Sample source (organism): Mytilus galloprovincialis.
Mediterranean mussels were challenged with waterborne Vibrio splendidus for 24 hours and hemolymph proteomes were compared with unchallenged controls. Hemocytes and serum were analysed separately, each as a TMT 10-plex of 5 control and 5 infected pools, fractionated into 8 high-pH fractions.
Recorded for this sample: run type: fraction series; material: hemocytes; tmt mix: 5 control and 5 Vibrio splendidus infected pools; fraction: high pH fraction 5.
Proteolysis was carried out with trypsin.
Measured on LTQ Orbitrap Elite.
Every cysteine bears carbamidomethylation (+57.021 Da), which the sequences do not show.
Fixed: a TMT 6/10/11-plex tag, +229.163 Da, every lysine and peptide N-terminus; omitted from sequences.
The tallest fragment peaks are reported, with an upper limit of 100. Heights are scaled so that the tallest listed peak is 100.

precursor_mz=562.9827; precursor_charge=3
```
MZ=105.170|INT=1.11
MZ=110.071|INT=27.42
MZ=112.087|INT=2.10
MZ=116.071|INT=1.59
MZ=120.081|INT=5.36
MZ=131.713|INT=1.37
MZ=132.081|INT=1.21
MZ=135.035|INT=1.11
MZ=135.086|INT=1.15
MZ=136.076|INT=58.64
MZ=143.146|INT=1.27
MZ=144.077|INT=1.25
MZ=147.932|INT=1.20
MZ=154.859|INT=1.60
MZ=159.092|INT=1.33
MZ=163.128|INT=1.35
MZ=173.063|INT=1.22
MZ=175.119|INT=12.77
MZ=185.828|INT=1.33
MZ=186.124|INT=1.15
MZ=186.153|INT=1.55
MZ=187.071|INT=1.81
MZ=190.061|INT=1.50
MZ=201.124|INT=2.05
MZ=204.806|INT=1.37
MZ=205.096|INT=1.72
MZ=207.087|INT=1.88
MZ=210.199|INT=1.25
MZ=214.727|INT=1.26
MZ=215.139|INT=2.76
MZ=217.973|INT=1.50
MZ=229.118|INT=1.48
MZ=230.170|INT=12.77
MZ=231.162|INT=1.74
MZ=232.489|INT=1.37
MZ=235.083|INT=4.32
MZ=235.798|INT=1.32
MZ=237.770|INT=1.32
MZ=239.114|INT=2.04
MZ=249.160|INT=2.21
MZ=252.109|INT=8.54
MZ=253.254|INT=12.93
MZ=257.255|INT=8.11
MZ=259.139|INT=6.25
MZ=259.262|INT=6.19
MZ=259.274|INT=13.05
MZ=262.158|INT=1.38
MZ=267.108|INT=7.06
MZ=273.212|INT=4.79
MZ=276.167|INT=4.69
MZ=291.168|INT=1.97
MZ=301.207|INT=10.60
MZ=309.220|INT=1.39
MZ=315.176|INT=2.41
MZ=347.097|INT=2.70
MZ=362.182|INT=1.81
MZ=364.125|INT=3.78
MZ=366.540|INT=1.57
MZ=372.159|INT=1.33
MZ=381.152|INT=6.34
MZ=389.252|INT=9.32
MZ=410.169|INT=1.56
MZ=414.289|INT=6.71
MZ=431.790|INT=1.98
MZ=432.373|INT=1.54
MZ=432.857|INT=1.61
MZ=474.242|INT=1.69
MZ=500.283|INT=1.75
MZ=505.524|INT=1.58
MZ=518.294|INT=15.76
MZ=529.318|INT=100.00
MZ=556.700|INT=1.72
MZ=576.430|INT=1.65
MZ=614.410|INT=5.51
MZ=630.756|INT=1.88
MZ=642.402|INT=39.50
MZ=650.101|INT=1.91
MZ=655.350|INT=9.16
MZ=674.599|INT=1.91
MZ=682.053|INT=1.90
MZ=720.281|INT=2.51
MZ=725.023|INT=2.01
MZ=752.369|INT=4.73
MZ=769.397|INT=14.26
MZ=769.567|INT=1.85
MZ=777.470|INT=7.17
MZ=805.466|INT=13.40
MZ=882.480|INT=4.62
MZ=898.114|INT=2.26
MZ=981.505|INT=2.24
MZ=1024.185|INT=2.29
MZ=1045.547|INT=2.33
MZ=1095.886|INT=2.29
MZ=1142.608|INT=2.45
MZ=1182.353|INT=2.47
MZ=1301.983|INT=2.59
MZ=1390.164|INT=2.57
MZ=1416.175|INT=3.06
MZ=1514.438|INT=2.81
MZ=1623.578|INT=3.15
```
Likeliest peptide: AIDLYINHEITR [0.99]
PTMs: only the fixed ones; Molecular formula: C73[13C]4H124N19[15N]O22; Precursor mass error: -2.4 ppm; Share of listed intensity explained: 71%; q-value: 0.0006; From protein: Tyrosine-protein phosphatase non-receptor type 9 (MGAL_10B020998, A0A8B6CJP2); Residues: 54-65; Neutral mass: 1685.926 Da
Ions assigned: 110.07 [imm(H)], 112.09 [imm(R-NH3)], 136.08 [imm(Y)], 175.12 [y1], 186.12 [y3-H2O²⁺], 201.12 [int ID-CO], 215.14 [int IT], 229.12 [int ID], 230.17 [tag ion], 239.11 [int HE-CO], 252.11 [int NH], 259.14 [y2-NH3], 267.11 [int HE], 273.21 [a1], 276.17 [y2], 301.21 [b1], 381.15 [int NHE], 389.25 [y3], 414.29 [b2], 500.28 [y4-H2O], 518.29 [y4], 529.32 [b3], 614.41 [a4], 642.40 [b4], 655.35 [y5], 752.37 [y6-NH3], 769.40 [y6], 777.47 [a5], 805.47 [b5], 882.48 [y7], 1045.55 [y8]